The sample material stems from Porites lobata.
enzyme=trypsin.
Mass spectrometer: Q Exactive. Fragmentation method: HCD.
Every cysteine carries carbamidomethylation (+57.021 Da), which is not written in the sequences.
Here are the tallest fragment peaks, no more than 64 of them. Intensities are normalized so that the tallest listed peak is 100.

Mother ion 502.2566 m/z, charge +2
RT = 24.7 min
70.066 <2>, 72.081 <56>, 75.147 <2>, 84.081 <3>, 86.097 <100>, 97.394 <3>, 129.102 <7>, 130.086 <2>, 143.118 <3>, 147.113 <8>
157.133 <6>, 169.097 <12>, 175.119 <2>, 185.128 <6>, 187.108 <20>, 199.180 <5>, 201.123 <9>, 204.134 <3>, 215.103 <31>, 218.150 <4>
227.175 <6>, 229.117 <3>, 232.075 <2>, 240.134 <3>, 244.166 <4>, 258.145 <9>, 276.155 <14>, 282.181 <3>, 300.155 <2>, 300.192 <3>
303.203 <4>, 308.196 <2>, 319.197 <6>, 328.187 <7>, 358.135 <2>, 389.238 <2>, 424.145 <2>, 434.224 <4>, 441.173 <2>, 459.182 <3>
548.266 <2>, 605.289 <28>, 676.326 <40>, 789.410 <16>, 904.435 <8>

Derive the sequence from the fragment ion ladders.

In neutral form, the 2+ precursor at m/z 502.2566 has a mass of 1002.499 Da.

The y ions, taken from the C-terminus, build up from water plus a proton (19.018):
y1 147.113: +128.095 = K
y2 218.150: +71.037 = A
y3 319.197: +101.047 = T
y4 434.224: +115.027 = D
y5 548.266: +114.042 = N
y6 605.289: +57.023 = G
y7 676.326: +71.037 = A
y8 789.410: +113.084 = L/I
y9 904.435: +115.025 = D
Subtracting the last y ion from MH+: 99.07 = V

b series, read from the N-terminus, beginning at a proton (1.007):
b2 215.103: +214.096 = a gap that may be D + V (this step gives no order)
b3 328.187: +113.084 = L/I

VDIAGNDTAK, calculated mass 1002.498 Da, is the peptide that was matched. The masses do not tell L from I, so that choice is not read from the ladders.

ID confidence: very strong
Peak identities: 147.113 y1 +K; 218.150 y2 +A; 319.197 y3 +T; 434.224 y4 +D; 548.266 y5 +N; 605.289 y6 +G; 676.326 y7 +A; 789.410 y8 +I; 904.435 y9 +D; 215.103 b2 +VD; 328.187 b3 +I; 129.102 y1-18; 130.086 y1-17; 201.123 y2-17; 187.108 a2; 300.192 a3; 157.133 int IA-28; 185.128 int IA; 229.117 int DI; 300.155 int DIA; 358.135 int AGND; 72.081 V immonium; 84.081 K-17 immonium; 86.097 L/I immonium